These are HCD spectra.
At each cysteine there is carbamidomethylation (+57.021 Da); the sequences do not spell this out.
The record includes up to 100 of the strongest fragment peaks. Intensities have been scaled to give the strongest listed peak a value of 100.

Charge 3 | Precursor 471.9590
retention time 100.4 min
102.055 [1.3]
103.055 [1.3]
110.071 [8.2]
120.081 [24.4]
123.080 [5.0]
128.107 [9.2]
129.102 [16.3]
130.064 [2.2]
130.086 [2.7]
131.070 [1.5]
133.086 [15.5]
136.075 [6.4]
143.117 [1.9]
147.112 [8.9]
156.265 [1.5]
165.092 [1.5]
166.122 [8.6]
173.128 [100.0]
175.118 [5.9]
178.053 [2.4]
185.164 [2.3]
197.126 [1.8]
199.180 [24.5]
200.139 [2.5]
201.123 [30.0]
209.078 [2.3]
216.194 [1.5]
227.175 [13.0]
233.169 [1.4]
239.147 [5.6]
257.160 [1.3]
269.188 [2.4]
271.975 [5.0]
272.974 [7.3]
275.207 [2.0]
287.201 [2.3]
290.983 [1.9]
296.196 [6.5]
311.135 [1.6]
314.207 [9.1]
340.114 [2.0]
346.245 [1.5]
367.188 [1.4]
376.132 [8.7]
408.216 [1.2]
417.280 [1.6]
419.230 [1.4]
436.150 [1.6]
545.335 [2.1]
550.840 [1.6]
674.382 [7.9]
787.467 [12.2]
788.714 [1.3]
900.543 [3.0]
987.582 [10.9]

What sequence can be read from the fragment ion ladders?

The precursor ion at m/z 471.9590 carries charge 3+, so its neutral mass is 1412.855 Da.

From the C-terminus, the y series, with water plus one proton (19.018) as its origin:
y1 147.112: +128.094 = K
y2 275.207: +128.095 = K
y3 346.245: +71.038 = A
y4 417.280: +71.035 = A
y5 545.335: +128.055 = Q
y6 674.382: +129.047 = E
y7 787.467: +113.085 = L/I
y8 900.543: +113.076 = L/I
y9 987.582: +87.039 = S
Remaining mass between the last y ion and MH+: 426.28 = a stretch that the mass alone does not identify

b series | from N-terminus | start H+ (1.007):
b2 201.123: +200.116 = a mass that would fit L/I + S, or T + V
b3 314.207: +113.084 = L/I

From b 314.207, y 987.582 and the neutral mass: 113.08 = L/I

These singly charged ions give only part of the sequence: [200.116]LLSLLEQAAKK. Any L could be I.

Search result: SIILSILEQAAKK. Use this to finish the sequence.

SI accounts for the 200.116 gap (calc. 200.116).
Peptide mass: 1412.860 Da (calculated).

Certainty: almost certain, 99%
Identified fragments: a2 = 173.128; b2 = 201.123; int(II-CO) = 199.180; y1-H2O = 129.102; int(II) = 227.175; y7 = 787.467; y9 = 987.582; b3 = 314.207; y1 = 147.112; y6 = 674.382; b3-H2O = 296.196; y8 = 900.543; y1-NH3 = 130.086; int(AK) = 200.139; y5 = 545.335; y2 = 275.207; y10++ = 550.840; y4 = 417.280; y3 = 346.245; immonium E = 102.055